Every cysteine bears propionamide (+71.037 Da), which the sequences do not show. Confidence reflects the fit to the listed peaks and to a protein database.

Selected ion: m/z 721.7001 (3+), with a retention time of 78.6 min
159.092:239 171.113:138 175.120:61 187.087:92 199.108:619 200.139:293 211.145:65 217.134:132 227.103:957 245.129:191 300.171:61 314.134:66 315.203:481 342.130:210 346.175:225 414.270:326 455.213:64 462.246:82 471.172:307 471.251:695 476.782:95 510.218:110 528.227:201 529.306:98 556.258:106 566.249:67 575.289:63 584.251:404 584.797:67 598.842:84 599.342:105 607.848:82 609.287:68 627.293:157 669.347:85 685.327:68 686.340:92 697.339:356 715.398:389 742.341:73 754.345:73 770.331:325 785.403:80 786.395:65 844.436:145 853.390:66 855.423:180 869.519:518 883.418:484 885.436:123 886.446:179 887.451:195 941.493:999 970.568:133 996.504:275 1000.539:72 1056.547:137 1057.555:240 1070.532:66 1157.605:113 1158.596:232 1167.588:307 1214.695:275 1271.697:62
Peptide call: IPEDEIWLPEPESVDVPAK (firm)
Molecular formula: C99H151N21O33
Mass error: +0.1 ppm
Matched intensity: 68%
Cleavages seen: 12 of 18
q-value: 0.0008
From protein: Amine oxidase [flavin-containing] B (MAOB, P56560)
Protein positions: 457-475
Species: Bos taurus
Precursor neutral mass: 2162.078 Da
Order not fixed by the main ion series: I1-P2, E3-D4, S13-D15, P17-K19
Assignments:
ion	m/z
Imm-W	159.092
internal PE-CO	199.108
y2-H2O	200.139
b2	211.145
internal PE	227.103
internal IW	300.171
internal PES	314.134
y3	315.203
internal PED	342.130
y4	414.270
b4	455.213
y9-H2O^2	462.246
internal PEDE	471.172
y9^2	471.251
internal PESVD	528.227
a5	556.258
b5-H2O	566.249
y11-H2O^2	575.289
b5	584.251
internal PESVDV	627.293
a6	669.347
b6	697.339
y7	715.398
internal PEDEIW	770.331
y8	844.436
a7	855.423
b7	883.418
y9	941.493
b8	996.504
y10	1070.532
y11	1167.588

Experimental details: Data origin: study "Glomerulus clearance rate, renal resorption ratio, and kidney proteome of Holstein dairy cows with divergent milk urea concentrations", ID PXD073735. The sample originates from Bos taurus. Sample conditions: strain: German Holstein; material: kidney cortex and medulla; medium: total mixed ration, 15% crude protein. Digestion was done with trypsin. Mass spectrometer used: Q Exactive HF.